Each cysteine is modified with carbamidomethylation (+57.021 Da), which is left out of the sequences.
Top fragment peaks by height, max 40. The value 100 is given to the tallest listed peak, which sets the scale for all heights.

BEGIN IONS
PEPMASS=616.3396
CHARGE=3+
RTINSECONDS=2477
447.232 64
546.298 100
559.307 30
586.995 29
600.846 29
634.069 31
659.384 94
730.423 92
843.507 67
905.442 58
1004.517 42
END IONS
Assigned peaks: 447.232 y4 | 546.298 y5 | 559.307 b11 2+ | 659.384 y6 | 730.423 y7 | 843.507 y8 | 905.442 b9 | 1004.517 b10
Sequence: ADPGHLSQVVLALVSNAR
Probability correct: 90%
PTMs: none
Molecular formula: C80H135N25O25
Calculated monoisotopic mass: 1846.0061 Da
Error: -4.9 ppm
Matched intensity: 86%
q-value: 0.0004
Precursor neutral mass: 1845.997 Da
Residues whose order the peaks leave open: A1-V9, S15-R18

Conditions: In terms of species, the sample is from Myxococcus xanthus. Experimental condition: material: cells; treatment: biotin 100 µM and cephalexin 35 µg/ml; time: 4 h; medium: 1% CTT liquid medium; extract: streptavidin enrichment of biotinylated proteins, on-bead tryptic digest. The proteins were cleaved with trypsin. These are HCD spectra acquired on Orbitrap Exploris 480.